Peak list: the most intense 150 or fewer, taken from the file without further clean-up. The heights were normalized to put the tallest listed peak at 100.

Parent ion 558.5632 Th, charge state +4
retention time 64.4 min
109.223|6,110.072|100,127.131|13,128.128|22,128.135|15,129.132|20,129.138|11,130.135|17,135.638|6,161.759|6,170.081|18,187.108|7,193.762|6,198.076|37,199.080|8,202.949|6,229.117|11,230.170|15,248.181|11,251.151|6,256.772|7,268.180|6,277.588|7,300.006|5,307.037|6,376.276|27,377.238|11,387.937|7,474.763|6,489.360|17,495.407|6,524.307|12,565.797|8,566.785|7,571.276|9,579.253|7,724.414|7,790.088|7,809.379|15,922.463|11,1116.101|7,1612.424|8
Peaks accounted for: y1 +K[TMT6plex] (376.276) | y2 +I (489.360) | b1 +[TMT6plex]-F (377.238) | b2 +F (524.307) | b4 +IS (724.414) | b6(2+) +HS (474.763) | b8-H2O(2+) (565.797) | LH internal (251.151) | imm. H (110.072) | tag ion (230.170) | tag reporter (127.131) | tag reporter (128.128) | tag reporter (128.135) | tag reporter (129.132) | tag reporter (129.138) | tag reporter (130.135)
Best candidate: [TMT6plex]-FFISHSEAQSELHIK[TMT6plex] (0.90)
Formula: C97[13C]8H161N23[15N]2O28
Monoisotopic mass: 2230.2152 Da
Error: +3.8 ppm
Share of listed intensity explained: 57%
Cleavages seen: 6 of 14
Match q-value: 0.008
Measured neutral mass: 2230.224 Da
Order not fixed by the main ion series: I3-S4, H5-S6, E7-H13

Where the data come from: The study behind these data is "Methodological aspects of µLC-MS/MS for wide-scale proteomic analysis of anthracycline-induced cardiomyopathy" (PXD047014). Sample origin: Oryctolagus cuniculus. The study tests whether microflow LC-MS/MS can replace nanoflow LC-MS/MS for deep TMT-based proteomics, applied to rabbit left ventricular myocardium from severe daunorubicin-induced cardiomyopathy. Three daunorubicin-treated and three saline control rabbits were TMT-labelled, pooled, and analysed after 1D or 2D (high-pH fractionation) separation. Sample details: strain: New Zealand White; material: left ventricular myocardium; tmt channels: daunorubicin-treated and saline control, 3 animals each. Cleavage enzyme: trypsin. Setup: Q Exactive, HCD.